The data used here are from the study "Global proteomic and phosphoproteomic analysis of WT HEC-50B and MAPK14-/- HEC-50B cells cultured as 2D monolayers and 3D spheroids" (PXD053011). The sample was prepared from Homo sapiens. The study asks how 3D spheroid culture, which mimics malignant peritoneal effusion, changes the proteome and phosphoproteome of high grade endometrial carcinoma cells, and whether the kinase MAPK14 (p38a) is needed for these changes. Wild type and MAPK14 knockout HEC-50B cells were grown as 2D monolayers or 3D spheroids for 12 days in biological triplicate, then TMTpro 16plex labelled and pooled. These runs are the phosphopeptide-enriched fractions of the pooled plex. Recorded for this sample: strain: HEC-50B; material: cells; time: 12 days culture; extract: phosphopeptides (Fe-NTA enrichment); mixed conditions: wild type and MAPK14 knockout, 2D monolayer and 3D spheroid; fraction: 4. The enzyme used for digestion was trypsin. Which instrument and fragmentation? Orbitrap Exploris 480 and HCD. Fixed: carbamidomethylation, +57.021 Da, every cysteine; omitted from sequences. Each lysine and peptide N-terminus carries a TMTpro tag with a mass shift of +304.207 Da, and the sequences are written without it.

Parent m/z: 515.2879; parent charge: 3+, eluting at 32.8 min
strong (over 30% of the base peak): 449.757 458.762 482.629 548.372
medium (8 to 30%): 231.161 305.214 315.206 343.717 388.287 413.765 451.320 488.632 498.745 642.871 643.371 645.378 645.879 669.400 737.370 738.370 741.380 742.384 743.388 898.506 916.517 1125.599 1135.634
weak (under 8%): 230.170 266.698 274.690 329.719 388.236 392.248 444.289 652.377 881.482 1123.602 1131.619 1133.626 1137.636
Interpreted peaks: 274.690 [y2++]; 305.214 [whole tag]; 451.320 [y1+]; 498.745 [b6++]; 548.372 [y2+]; 645.378 [b3-H2O+]
Call: MRASMDPK [85%]
Mods: only the fixed ones
Calculated monoisotopic mass: 1542.8507 Da
Precursor mass error: -5.7 ppm
Bond coverage: 2 of 7
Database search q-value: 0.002
Protein: Deoxynucleotidyltransferase terminal-interacting protein 2 (DNTTIP2, Q5QJE6)
Protein positions: 666-673
Species: Homo sapiens